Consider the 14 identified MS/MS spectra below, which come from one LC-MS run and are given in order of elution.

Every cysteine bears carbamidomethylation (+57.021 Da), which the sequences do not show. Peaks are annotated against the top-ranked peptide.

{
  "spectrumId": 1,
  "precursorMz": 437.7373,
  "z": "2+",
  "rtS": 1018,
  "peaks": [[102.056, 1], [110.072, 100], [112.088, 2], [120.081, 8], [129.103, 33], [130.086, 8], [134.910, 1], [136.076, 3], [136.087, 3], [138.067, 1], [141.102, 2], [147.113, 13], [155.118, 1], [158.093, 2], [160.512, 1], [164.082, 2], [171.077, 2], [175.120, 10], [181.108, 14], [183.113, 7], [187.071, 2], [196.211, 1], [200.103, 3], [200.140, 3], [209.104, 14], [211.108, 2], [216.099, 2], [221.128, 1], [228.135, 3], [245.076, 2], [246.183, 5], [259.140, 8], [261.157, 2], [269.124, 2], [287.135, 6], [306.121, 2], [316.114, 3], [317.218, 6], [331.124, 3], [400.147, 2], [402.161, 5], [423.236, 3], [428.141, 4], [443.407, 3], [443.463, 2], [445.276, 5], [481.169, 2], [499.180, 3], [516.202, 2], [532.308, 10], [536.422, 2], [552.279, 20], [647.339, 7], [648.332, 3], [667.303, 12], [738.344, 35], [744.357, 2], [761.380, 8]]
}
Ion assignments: 147.113: y1 +K | 246.183: y2 +V | 317.218: y3 +A | 445.276: y5 +GA | 532.308: y6 +S | 647.339: y7 +D | 761.380: y8 +N | 228.135: b2 +IN | 129.103: y1-H2O | 130.086: y1-NH3 | 744.357: y8-NH3 | 211.108: b2-NH3 | 200.140: a2
Leading candidate: INDSGAAVK
ID confidence: 0.99
Modifications: none
Share of listed intensity explained: 25%
Another precursor seems to contribute: HADEFTR (2+), giving 175.120: y1 | 209.104: b2 | 423.236: y3 | 552.279: y4 | 667.303: y5 | 738.344: y6

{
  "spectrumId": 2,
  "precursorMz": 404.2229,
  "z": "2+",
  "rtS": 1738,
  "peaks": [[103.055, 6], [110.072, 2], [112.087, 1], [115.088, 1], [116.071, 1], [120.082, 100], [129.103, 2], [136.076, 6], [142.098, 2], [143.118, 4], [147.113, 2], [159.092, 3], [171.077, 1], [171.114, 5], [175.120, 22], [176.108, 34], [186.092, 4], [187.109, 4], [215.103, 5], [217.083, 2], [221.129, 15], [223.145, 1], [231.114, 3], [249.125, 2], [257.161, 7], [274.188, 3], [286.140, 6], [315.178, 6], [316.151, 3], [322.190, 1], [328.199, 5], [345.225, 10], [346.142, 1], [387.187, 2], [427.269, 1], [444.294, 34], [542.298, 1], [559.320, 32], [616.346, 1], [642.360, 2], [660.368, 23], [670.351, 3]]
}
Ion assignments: 175.120: y1 +R | 274.188: y2 +V | 345.225: y3 +A | 444.294: y4 +V | 559.320: y5 +D | 660.368: y6 +T | 249.125: b2 +FT | 257.161: y2-NH3 | 328.199: y3-NH3 | 427.269: y4-NH3 | 542.298: y5-NH3 | 642.360: y6-H2O | 231.114: b2-H2O | 346.142: b3-H2O | 221.129: a2 | 143.118: VA-CO internal | 171.114: VA internal | 187.109: DV-CO internal | 215.103: DV internal | 217.083: TD internal | 286.140: DVA internal | 316.151: TDV internal | 387.187: TDVA internal | 112.087: imm(R-NH3) | 120.082: imm(F)
Leading candidate: FTDVAVR
ID confidence: 0.99
Modifications: none
Share of listed intensity explained: 79%

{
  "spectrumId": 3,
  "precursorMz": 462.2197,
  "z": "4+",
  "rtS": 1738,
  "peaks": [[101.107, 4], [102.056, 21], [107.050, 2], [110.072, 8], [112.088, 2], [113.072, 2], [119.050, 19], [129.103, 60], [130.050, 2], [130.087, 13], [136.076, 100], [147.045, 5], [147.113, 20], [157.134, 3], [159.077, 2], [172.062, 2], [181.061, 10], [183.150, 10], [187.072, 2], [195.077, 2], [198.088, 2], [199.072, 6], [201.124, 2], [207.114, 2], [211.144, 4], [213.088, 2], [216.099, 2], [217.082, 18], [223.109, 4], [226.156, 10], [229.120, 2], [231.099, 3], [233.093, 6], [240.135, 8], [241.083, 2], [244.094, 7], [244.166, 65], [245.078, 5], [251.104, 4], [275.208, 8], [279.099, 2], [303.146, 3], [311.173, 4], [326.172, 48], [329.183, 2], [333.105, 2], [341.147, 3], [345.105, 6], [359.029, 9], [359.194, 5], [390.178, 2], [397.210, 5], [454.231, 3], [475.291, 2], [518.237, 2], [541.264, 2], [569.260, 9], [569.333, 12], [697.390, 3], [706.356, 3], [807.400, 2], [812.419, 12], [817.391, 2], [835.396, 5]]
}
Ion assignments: 147.113: y1 +K | 275.208: y2 +K | 475.291: y4 +AE | 279.099: b2 +YD | 129.103: y1-H2O | 130.087: y1-NH3 | 251.104: a2 | 311.173: AEK-H2O internal | 329.183: AEK internal | 101.107: imm(K) | 102.056: imm(E) | 112.088: imm(R-NH3) | 136.076: imm(Y)
Leading candidate: YDEESYRLGEEAEKK
ID confidence: 0.90
Modifications: none
Share of listed intensity explained: 40%

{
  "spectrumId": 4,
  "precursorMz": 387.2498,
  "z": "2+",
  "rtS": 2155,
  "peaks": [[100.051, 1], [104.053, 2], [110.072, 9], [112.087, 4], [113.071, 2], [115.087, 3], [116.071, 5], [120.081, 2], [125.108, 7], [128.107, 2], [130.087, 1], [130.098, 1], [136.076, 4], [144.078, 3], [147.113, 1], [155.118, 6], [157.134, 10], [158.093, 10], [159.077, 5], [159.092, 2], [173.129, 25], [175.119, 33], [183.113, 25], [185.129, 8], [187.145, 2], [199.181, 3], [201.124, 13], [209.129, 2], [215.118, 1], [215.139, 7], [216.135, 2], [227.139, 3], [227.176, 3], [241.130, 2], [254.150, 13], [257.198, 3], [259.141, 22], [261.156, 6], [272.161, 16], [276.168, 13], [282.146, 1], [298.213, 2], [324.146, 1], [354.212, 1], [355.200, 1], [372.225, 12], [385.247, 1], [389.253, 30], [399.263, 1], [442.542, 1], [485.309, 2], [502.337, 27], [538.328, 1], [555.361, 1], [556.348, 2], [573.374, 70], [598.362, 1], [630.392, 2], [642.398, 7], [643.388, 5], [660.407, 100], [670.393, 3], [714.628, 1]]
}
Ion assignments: 175.119: y1 +R | 276.168: y2 +T | 389.253: y3 +L | 502.337: y4 +L | 573.374: y5 +A | 660.407: y6 +S | 201.124: b2 +LS | 272.161: b3 +A | 385.247: b4 +L | 158.093: y1-NH3 | 259.141: y2-NH3 | 372.225: y3-NH3 | 485.309: y4-NH3 | 555.361: y5-H2O | 556.348: y5-NH3 | 642.398: y6-H2O | 183.113: b2-H2O | 254.150: b3-H2O | 173.129: a2 | 157.134: AL-CO internal | 159.077: SA internal | 185.129: AL internal | 187.145: LT-CO internal | 199.181: LL-CO internal | 215.139: LT internal | 227.176: LL internal | 298.213: ALL internal | 399.263: ALLT internal | 112.087: imm(R-NH3)
Leading candidate: LSALLTR
ID confidence: 0.99
Modifications: none
Share of listed intensity explained: 84%

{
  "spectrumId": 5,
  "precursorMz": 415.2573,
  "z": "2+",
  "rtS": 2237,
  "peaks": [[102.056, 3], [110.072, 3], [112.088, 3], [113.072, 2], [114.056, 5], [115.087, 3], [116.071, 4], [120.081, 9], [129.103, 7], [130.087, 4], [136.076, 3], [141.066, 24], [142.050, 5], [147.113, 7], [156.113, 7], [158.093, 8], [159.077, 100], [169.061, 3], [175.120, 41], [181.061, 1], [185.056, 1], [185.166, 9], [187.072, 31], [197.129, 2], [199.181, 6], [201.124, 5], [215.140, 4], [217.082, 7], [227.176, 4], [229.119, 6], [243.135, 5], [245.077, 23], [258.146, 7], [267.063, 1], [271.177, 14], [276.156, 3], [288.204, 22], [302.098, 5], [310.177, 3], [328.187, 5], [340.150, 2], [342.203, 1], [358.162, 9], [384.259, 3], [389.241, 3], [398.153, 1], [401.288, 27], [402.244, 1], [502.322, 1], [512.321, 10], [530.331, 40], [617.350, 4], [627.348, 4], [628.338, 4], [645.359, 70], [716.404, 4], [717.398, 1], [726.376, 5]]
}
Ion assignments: 147.113: y1 +K | 276.156: y2 +E | 389.241: y3 +I | 502.322: y4 +I | 617.350: y5 +D | 328.187: b3 +IVD | 129.103: y1-H2O | 130.087: y1-NH3 | 258.146: y2-H2O | 310.177: b3-H2O | 185.166: a2 | 102.056: imm(E)
Leading candidate: IVDIIEK
ID confidence: 0.90
Modifications: none
Share of listed intensity explained: 9%
Another precursor seems to contribute: DADELLR (2+), giving 175.120: y1 | 187.072: b2 | 288.204: y2 | 302.098: b3 | 401.288: y3 | 530.331: y4 | 645.359: y5

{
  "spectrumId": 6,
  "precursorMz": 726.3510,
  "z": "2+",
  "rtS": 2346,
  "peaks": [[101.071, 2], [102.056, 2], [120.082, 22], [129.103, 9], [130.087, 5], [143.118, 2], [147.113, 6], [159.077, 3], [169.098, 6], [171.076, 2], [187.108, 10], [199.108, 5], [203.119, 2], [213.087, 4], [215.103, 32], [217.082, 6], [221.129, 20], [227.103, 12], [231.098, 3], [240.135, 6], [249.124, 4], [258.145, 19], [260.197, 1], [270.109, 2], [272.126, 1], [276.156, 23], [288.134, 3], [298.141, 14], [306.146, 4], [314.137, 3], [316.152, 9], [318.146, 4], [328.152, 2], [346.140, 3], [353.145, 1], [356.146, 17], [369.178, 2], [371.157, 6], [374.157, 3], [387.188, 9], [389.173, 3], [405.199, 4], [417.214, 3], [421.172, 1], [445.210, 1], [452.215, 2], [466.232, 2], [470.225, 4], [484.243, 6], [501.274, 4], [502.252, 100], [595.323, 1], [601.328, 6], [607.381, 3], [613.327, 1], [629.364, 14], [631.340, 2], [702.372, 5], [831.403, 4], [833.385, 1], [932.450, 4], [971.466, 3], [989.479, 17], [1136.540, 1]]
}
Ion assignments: 147.113: y1 +K | 276.156: y2 +E | 405.199: y3 +E | 502.252: y4 +P | 601.328: y5 +V | 702.372: y6 +T | 831.403: y7 +E | 932.450: y8 +T | 989.479: y9 +G | 1136.540: y10 +F | 215.103: b2 +VD | 316.152: b3 +T | 129.103: y1-H2O | 130.087: y1-NH3 | 258.145: y2-H2O | 387.188: y3-H2O | 484.243: y4-H2O | 971.466: y9-H2O | 298.141: b3-H2O | 445.210: b4-H2O | 187.108: a2 | 159.077: GT internal | 199.108: PE-CO internal | 213.087: TE-H2O internal | 217.082: DT internal | 221.129: TF-CO internal | 227.103: PE internal | 231.098: TE internal | 249.124: TF internal | 288.134: TFG-H2O internal | 306.146: TFG internal | 356.146: PEE internal | 421.172: DTFG internal | 102.056: imm(E) | 120.082: imm(F)
Leading candidate: VDTFGTETVPEEK
ID confidence: 0.99
Modifications: none
Share of listed intensity explained: 82%

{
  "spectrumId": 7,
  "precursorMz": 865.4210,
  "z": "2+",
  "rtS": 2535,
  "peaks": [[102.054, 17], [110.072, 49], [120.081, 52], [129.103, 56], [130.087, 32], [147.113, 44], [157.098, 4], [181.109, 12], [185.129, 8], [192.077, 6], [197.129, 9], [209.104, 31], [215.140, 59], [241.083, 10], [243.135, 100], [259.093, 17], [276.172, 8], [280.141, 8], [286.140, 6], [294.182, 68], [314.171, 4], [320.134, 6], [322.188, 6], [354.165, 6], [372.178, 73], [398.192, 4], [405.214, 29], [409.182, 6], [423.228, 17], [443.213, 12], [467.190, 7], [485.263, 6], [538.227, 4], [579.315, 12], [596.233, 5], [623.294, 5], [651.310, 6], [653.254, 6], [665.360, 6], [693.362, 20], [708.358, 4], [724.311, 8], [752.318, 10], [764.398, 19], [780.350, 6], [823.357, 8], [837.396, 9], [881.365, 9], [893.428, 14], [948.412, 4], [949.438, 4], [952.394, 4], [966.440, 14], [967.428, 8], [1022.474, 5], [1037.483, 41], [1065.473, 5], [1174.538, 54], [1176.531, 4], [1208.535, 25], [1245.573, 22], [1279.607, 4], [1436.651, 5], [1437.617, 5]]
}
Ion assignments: 147.113: y1 +K | 294.182: y2 +F | 423.228: y3 +E | 579.315: y5 +GV | 708.358: y6 +E | 837.396: y7 +E | 966.440: y8 +E | 1037.483: y9 +A | 1174.538: y10 +H | 1245.573: y11 +A | 623.294: y11++ | 243.135: b2 +LE | 372.178: b3 +E | 485.263: b4 +I | 693.362: b6 +AH | 764.398: b7 +A | 893.428: b8 +E | 1022.474: b9 +E | 1208.535: b11 +EG | 1436.651: b13 +VE | 129.103: y1-H2O | 130.087: y1-NH3 | 276.172: y2-H2O | 405.214: y3-H2O | 354.165: b3-H2O | 215.140: a2 | 665.360: a6 | 157.098: GV internal | 181.109: AH-CO internal | 185.129: IA internal | 209.104: AH internal | 241.083: EE-H2O internal | 259.093: EE internal | 280.141: AHA internal | 286.140: EGV internal | 314.171: EIA internal | 322.188: IAH internal | 409.182: AHAE internal | 443.213: EEIA internal | 467.190: HAEE internal | 102.054: imm(E) | 110.072: imm(H) | 120.081: imm(F)
Leading candidate: LEEIAHAEEEGVEFK
ID confidence: 0.99
Modifications: none
Share of listed intensity explained: 89%

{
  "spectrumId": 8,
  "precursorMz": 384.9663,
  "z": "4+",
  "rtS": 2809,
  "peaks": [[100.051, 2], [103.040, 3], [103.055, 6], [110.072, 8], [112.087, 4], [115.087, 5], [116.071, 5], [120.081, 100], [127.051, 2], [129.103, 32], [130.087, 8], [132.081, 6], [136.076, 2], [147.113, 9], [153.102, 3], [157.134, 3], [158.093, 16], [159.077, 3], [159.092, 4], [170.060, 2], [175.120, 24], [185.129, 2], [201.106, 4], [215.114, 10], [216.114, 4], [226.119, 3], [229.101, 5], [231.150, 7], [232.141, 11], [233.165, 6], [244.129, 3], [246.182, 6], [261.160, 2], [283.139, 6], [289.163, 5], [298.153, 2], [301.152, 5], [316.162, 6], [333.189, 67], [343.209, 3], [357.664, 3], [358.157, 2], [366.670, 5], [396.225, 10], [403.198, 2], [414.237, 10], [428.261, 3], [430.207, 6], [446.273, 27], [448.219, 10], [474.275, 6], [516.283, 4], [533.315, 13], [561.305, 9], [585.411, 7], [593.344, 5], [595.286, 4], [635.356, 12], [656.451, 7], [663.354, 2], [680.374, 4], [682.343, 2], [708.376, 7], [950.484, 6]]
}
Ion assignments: 147.113: y1 +K | 246.182: y2 +V | 474.275: y4 +PM | 950.484: b8 | 129.103: y1-H2O | 130.087: y1-NH3 | 153.102: b2-H2O | 682.343: b6-NH3 | 110.072: imm(H) | 159.092: imm(W)
Leading candidate: LGWKDVHNIPMVK
ID confidence: 0.90
Modifications: none
Share of listed intensity explained: 15%
Another precursor seems to contribute: GDKIFFITGR (3+), giving 175.120: y1 | 232.141: y2 | 301.152: b3 | 333.189: y3 | 414.237: b4 | 446.273: y4 | 561.305: b5 | 593.344: y5 | 708.376: b6

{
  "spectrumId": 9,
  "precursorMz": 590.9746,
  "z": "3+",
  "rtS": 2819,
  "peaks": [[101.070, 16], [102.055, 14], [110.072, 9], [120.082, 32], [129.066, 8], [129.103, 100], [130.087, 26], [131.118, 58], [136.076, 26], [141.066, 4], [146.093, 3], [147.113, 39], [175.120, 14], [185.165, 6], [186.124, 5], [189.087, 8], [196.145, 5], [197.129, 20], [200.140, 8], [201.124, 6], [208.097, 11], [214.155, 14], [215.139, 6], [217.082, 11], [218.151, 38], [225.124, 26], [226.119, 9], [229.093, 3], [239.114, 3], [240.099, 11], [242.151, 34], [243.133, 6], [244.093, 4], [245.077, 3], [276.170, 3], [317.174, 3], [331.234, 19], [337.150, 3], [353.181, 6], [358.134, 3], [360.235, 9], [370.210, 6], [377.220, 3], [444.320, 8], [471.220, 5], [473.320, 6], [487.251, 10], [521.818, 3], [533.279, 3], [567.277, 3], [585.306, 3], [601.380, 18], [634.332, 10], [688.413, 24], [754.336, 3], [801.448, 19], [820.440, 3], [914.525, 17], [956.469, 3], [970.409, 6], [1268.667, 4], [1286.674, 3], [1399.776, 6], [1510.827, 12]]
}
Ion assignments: 175.120: y1 +R | 360.235: y3 +GK | 473.320: y4 +I | 601.380: y6 +GA | 688.413: y7 +S | 217.082: b2 +SE | 970.409: b8 | 189.087: a2 | 585.306: p-NH3+++ | 102.055: imm(E) | 120.082: imm(F)
Leading candidate: SEFKTDFDLSGAIGKR
ID confidence: 0.90
Modifications: none
Share of listed intensity explained: 18%
Another precursor seems to contribute: LQQLEDKLNNELLAK (3+), giving 147.113: y1 | 218.151: y2 | 242.151: b2 | 331.234: y3 | 370.210: b3 | 444.320: y4 | 801.448: y7 | 914.525: y8 | 1399.776: y12

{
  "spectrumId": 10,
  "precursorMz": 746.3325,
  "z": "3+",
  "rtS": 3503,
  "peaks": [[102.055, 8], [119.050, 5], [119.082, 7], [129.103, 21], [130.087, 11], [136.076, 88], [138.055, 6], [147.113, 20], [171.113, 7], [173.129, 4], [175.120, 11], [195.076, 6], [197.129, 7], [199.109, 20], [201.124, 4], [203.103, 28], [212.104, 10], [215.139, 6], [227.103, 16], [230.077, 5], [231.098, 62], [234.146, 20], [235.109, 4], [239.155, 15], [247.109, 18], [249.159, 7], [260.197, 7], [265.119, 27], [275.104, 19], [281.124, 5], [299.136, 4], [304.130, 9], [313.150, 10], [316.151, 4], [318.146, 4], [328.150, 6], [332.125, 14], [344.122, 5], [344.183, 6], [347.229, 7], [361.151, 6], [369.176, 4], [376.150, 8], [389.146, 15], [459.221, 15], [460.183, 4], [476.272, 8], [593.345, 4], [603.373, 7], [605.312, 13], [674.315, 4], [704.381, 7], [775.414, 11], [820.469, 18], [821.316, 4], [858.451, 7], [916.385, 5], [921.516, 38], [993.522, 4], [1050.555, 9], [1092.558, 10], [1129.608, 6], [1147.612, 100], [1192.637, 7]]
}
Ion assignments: 147.113: y1 +K | 234.146: y2 +S | 347.229: y3 +L | 476.272: y4 +E | 605.312: y5 +E | 704.381: y6 +V | 775.414: y7 +A | 821.316: b9 | 129.103: y1-H2O | 130.087: y1-NH3 | 344.183: y6-NH3++ | 858.451: y8-CH4SO | 1092.558: y10-CH4SO | 275.104: b2-H2O | 332.125: b3-H2O | 389.146: b4-H2O | 460.183: b5-H2O | 916.385: b10-H2O | 102.055: a1 | 265.119: a2 | 230.077: GGD internal | 318.146: M(ox)AV internal | 344.122: GGDN internal | 136.076: imm(Y)
Leading candidate: EYGGAGGDNLM(ox)YAM(ox)AVEELSK
ID confidence: 0.90
Modifications: oxidation on M11 and oxidation on M14
Share of listed intensity explained: 40%
Another precursor seems to contribute: TEIPETGGLTGFIR (2+), giving 175.120: y1 | 231.098: b2 | 820.469: y8 | 921.516: y9 | 1050.555: y10 | 1147.612: y11

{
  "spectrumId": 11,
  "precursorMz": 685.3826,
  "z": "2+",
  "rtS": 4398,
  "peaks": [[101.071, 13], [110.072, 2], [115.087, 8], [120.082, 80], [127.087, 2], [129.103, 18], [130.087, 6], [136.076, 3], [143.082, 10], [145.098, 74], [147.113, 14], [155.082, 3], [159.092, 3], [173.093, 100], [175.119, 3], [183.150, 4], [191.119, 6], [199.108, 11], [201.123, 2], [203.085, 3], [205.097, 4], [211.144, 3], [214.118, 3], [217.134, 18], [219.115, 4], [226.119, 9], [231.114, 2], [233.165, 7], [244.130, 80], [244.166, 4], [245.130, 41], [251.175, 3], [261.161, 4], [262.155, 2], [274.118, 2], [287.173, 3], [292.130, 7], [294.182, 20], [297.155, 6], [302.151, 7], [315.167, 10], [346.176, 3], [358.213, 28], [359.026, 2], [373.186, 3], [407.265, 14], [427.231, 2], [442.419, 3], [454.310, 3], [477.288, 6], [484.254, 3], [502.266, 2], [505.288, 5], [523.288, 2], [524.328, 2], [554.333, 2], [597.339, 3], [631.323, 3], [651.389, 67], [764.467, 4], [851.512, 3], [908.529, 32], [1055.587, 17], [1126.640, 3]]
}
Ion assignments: 147.113: y1 +K | 294.182: y2 +F | 407.265: y3 +L | 554.333: y4 +F | 651.389: y5 +P | 764.467: y6 +L | 851.512: y7 +S | 908.529: y8 +G | 1055.587: y9 +F | 1126.640: y10 +A | 173.093: b2 +TA | 244.130: b3 +A | 315.167: b4 +A | 129.103: y1-H2O | 130.087: y1-NH3 | 155.082: b2-H2O | 226.119: b3-H2O | 297.155: b4-H2O | 145.098: a2 | 287.173: a4 | 115.087: AA-CO internal | 143.082: AA internal | 183.150: LP-CO internal | 191.119: AF-CO internal | 201.123: SL internal | 205.097: FG internal | 211.144: LP internal | 214.118: AAA internal | 217.134: PF-CO internal | 219.115: AF internal | 233.165: FL-CO internal | 245.130: PF internal | 261.161: FL internal | 274.118: FGS-H2O internal | 292.130: FGS internal | 358.213: LPF internal | 120.082: imm(F)
Leading candidate: TAAAFGSLPFLFK
ID confidence: 0.99
Modifications: none
Share of listed intensity explained: 88%

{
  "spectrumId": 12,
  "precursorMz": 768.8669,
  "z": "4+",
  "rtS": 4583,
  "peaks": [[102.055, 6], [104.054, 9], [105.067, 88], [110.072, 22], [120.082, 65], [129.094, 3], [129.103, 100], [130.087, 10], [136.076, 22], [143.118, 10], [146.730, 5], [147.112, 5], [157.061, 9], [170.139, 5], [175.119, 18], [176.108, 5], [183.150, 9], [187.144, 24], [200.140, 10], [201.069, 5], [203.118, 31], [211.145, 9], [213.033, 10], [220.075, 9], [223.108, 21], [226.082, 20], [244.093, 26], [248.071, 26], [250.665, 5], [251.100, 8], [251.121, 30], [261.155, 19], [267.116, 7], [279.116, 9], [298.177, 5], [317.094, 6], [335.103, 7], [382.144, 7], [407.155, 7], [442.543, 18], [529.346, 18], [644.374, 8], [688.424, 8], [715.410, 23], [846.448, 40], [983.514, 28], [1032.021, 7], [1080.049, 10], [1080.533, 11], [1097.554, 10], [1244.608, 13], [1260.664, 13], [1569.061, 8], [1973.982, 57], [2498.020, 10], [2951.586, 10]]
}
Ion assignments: 175.119: y1 +R | 529.346: y5 | 644.374: y6 +D | 715.410: y7 +A | 846.448: y8 +M | 983.514: y9 +H | 1097.554: y10 +N | 1973.982: y18 | 248.071: b2 +SC | 335.103: b3 +S | 1080.533: y10-NH3 | 317.094: b3-H2O | 220.075: a2 | 298.177: SPL internal | 382.144: SYM internal | 407.155: SGFD internal | 104.054: imm(M) | 110.072: imm(H) | 120.082: imm(F) | 136.076: imm(Y)
Leading candidate: SCSYMSAKPSPLSGFDLFNHMADIVAAR
ID confidence: 0.90
Modifications: only the fixed ones
Share of listed intensity explained: 40%

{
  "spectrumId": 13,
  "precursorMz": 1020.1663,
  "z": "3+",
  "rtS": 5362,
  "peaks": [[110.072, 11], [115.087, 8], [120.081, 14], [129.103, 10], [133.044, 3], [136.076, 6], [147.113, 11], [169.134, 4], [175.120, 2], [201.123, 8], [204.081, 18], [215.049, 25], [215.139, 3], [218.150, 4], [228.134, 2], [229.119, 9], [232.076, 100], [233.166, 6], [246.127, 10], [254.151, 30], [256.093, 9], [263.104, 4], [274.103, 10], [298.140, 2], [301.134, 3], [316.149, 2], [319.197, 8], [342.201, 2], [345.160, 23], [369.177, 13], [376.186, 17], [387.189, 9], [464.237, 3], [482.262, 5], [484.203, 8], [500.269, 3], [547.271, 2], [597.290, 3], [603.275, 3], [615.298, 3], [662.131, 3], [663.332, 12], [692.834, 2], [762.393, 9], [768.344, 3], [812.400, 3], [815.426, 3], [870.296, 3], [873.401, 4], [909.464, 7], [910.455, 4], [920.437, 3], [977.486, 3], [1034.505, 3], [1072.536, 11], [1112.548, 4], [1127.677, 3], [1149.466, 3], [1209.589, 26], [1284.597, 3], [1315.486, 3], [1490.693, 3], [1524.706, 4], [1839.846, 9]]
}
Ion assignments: 147.113: y1 +K | 218.150: y2 +A | 319.197: y3 +T | 663.332: y6 +NTE | 762.393: y7 +V | 909.464: y8 +F | 1072.536: y9 +Y | 1209.589: y10 +H | 1524.706: y13 +DSI | 1839.846: y16 +DSL | 920.437: y16++ | 1112.548: y20++ | 232.076: b2 +AC | 345.160: b3 +I | 129.103: y1-H2O | 201.123: y2-NH3 | 204.081: a2 | 215.139: TL internal | 229.119: DL internal | 256.093: DGT-H2O internal | 263.104: FD internal | 274.103: DGT internal | 298.140: IDS-H2O internal | 316.149: IDS internal | 342.201: LID internal | 376.186: IFD internal | 387.189: LDGT internal | 110.072: imm(H) | 120.081: imm(F) | 133.044: imm(C(cam)) | 136.076: imm(Y)
Leading candidate: ACIFDLDGTLIDSLDSIHYFVNTETAK
ID confidence: 0.99
Modifications: only the fixed ones
Share of listed intensity explained: 67%

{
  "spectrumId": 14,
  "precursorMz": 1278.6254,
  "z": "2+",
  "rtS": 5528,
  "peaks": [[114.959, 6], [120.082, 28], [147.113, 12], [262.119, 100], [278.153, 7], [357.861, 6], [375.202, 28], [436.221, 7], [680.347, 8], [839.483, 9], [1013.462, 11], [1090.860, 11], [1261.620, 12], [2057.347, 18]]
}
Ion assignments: 147.113: y1 +K | 278.153: y2 +M | 436.221: y4 +SA | 680.347: y6 +LM | 262.119: b2 +FN | 375.202: b3 +I | 120.082: imm(F)
Leading candidate: FNIISELSNEVNNTSDVLMSAMK
ID confidence: 0.90
Modifications: none
Share of listed intensity explained: 72%

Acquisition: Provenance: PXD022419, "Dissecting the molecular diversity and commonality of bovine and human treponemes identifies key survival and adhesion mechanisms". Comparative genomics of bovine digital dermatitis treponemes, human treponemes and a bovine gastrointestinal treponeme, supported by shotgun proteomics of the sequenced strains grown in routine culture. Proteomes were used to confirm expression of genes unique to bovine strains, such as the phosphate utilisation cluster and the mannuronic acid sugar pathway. Conditions of this sample: material: cell pellet. The proteins underwent trypsin digestion. Spectra were acquired on Q Exactive.